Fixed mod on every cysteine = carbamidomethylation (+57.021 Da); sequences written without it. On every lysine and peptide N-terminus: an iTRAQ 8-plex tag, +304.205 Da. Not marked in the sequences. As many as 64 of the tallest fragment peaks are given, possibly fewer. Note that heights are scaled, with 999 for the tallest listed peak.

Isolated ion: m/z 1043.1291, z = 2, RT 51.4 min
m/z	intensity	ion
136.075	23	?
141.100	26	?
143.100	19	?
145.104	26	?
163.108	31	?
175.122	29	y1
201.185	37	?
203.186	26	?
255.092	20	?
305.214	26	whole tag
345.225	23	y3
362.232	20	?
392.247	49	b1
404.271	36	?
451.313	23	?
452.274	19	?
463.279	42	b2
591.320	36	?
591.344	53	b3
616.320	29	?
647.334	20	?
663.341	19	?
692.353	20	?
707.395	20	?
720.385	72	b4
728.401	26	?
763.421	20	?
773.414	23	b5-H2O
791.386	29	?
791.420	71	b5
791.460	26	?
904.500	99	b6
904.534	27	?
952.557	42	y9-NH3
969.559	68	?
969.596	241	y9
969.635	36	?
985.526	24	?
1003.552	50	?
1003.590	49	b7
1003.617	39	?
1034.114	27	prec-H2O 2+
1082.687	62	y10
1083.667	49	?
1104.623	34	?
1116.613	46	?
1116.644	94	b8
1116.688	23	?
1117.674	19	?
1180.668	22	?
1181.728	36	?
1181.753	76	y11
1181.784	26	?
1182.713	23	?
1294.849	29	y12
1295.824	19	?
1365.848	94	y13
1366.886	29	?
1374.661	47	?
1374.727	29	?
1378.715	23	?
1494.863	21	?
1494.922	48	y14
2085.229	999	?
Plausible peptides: {"SAQEAIVLPPFVAIAVR": "99%"}
PTMs: only the fixed ones
Molecular formula: C90[13C]7H161N24[15N]O25
Monoisotopic mass: 2084.2301 Da
Precursor mass error: +6.5 ppm
Explained intensity: 36%
Bonds covered: 10 of 16
Observed mass: 2084.244 Da
Order not shown by the fragments: P9-I14, A15-V16

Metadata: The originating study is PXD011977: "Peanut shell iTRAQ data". Taxon: Arachis hypogaea. The sample: run type: fraction series; material: shell; extract: high-pH reversed-phase peptide fraction; itraq channels: mixed treatment conditions. The digest was prepared with trypsin. What were the spectra measured on? TripleTOF 5600.